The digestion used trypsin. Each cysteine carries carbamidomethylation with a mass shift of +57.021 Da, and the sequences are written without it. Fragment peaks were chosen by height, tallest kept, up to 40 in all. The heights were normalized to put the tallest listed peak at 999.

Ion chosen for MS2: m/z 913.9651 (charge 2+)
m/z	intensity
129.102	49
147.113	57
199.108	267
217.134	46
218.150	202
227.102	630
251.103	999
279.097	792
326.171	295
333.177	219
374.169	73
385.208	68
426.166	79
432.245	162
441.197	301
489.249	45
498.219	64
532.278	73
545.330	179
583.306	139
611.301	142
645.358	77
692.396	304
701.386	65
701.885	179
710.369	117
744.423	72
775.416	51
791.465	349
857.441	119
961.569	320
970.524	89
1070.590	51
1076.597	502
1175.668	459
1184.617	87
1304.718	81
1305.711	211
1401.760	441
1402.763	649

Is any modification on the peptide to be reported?
Yes, this peptide carries deamidation on N7.

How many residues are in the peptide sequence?
Residue count: 16.

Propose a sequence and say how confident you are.
DYFPEVN[Deamidated]GIVFLVDAK
Posterior probability: 99%
Alternatives: n/a

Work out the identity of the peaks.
[(147.11, "y1"), (218.15, "y2"), (333.18, "y3"), (432.25, "y4"), (545.33, "y5"), (692.40, "y6"), (791.47, "y7"), (961.57, "y9"), (1076.60, "y10"), (1175.67, "y11"), (1304.72, "y12"), (1401.76, "y13"), (701.39, "y13^2"), (279.10, "b2"), (426.17, "b3"), (129.10, "y1-H2O"), (251.10, "a2"), (199.11, "int. PE-CO"), (227.10, "int. PE"), (326.17, "int. PEV"), (374.17, "int. FPE"), (385.21, "int. VN[Deamidated]GI"), (441.20, "int. PEVN[Deamidated]"), (498.22, "int. PEVN[Deamidated]G"), (611.30, "int. PEVN[Deamidated]GI"), (1402.76, "y13 iso1")]

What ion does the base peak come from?
The peak at m/z 251.103 is the ion a2, which here means the first 2 residues (DY), charge 1+, minus CO.

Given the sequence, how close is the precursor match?
m/z calculated: 913.9642. Resulting error: +1.0 ppm.